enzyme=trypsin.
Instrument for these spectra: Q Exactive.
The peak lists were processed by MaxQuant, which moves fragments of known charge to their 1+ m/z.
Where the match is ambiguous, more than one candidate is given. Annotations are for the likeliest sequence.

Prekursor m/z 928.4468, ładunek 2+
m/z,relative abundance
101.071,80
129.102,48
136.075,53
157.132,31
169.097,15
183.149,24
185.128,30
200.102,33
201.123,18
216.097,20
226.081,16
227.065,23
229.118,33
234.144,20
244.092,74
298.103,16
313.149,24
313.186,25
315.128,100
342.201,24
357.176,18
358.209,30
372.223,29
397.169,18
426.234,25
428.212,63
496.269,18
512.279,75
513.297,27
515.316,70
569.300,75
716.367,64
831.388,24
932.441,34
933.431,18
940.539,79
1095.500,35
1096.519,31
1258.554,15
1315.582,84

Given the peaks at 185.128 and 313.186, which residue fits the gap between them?
Observed 128.058, residue mass 128.059, matched to glutamine (Q).

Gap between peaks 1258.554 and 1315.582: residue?
The residue mass of glycine (G) is 57.021, which matches the gap of 57.028.

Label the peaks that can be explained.
358.209: y3, 512.279: y5, 569.300: y6, 716.367: y7, 831.388: y8, 932.441: y9, 1095.500: y10, 1258.554: y11, 1315.582: y12, 185.128: b2, 313.186: b3, 428.212: b4, 129.102: y1-18, 157.132: a2, 200.102: int(AQ), 201.123: int(DL-28), 216.097: int(QD-28), 229.118: int(DL), 244.092: int(QD), 315.128: int(AQD), 357.176: int(QDL), 101.071: imm(Q), 136.075: imm(Y)

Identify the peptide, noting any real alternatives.
IAQDLGYYTDFGPGPNK - very high

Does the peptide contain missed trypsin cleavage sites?
The peptide contains none.

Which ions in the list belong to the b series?
b2, b3 and b4.